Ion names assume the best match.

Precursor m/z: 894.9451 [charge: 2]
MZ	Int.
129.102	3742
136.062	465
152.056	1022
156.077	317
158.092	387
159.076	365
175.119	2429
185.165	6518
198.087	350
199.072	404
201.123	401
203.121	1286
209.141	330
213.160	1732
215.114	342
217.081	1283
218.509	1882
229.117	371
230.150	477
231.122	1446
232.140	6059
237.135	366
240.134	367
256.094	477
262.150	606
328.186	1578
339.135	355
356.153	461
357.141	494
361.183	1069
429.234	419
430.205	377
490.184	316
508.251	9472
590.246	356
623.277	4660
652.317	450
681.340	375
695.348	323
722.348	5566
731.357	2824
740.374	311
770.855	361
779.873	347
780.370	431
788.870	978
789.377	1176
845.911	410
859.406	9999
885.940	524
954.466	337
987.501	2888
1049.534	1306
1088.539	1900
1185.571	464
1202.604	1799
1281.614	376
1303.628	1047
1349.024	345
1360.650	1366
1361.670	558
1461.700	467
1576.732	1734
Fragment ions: y1 +R at 175.12, y2 +G at 232.14, y3 +E at 361.18, y4 +F at 508.25, y5 +D at 623.28, y6 +V at 722.35, y7 +H at 859.41, y8 +K at 987.50, y9 +T at 1088.54, y11 +TN at 1303.63, y11^2 at 652.32, y12 +G at 1360.65, y13 +T at 1461.70, y13^2 at 731.36, y14 +D at 1576.73, y14^2 at 788.87, b2 +VI at 213.16, b3 +D at 328.19, b4 +T at 429.23, y1-NH3 at 158.09, y2-NH3 at 215.11, y10-NH3 at 1185.57, y14-H2O^2 at 779.87, b10-H2O at 1049.53, a2 at 185.17, precursor-H2O^2 at 885.94, TG internal at 159.08, DT-H2O internal at 199.07, ID-CO internal at 201.12, HV-CO internal at 209.14, DT internal at 217.08, ID internal at 229.12, TK internal at 230.15, HV internal at 237.14, y14-H2O^2 isotope at 780.37, y14^2 isotope at 789.38
Candidate: VIDTGTNTKHVDFEGR [99%]
Chemical formula: C76H121N23O27
Precursor error: -2.6 ppm
Cleavages seen: 13 of 15
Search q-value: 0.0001
Termini: one end was not made by the enzyme

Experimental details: Sample conditions: organism: Alternaria alternata; material: resting conidia. Proteolysis was carried out with trypsin. Source instrument: Q Exactive.